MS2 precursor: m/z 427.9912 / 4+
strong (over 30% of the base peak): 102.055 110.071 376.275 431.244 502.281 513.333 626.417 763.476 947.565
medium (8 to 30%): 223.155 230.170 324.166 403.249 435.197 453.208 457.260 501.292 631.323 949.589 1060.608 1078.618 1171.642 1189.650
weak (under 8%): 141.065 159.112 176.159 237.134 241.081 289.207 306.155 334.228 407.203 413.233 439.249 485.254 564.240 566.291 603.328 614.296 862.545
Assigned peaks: 376.275 [y1 +K(tmt)], 513.333 [y2 +H], 626.417 [y3 +L], 763.476 [y4 +H], 862.545 [y5 +V], 1078.618 [y7 +ES], 431.244 [b2 +(tmt)-SN], 502.281 [b3 +A], 631.323 [b4 +E], 1060.608 [y7-H2O], 1189.650 [y8-H2O], 413.233 [b2-H2O], 485.254 [b3-NH3], 614.296 [b4-NH3], 289.207 [a1], 403.249 [a2], 603.328 [a4], 237.134 [int(VH)], 306.155 [int(SVH-H2O)], 324.166 [int(SVH)], 453.208 [int(ESVH)], 102.055 [immonium E], 110.071 [immonium H], 230.170 [whole tag]
Sequences that fit: {"(tmt)-SNAEESVHLHK(tmt)": "99%"}
PTMs: a TMT 6/10/11-plex tag on the N-terminus and a TMT 6/10/11-plex tag on K11; Cleavages seen: 8 of 10; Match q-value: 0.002; From protein: Calponin-homology (CH) domain-containing protein (NEMVEDRAFT_v1g239614, A7RNL3); Residues: 2281-2291; Measured neutral mass: 1707.936 Da; Cleavage: one end was not made by the enzyme

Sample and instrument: Organism of origin: Nematostella vectensis. Experimental condition: material: decellularized mesoglea (extracellular matrix). Enzymatic digestion was performed using trypsin. Recorded on Q Exactive.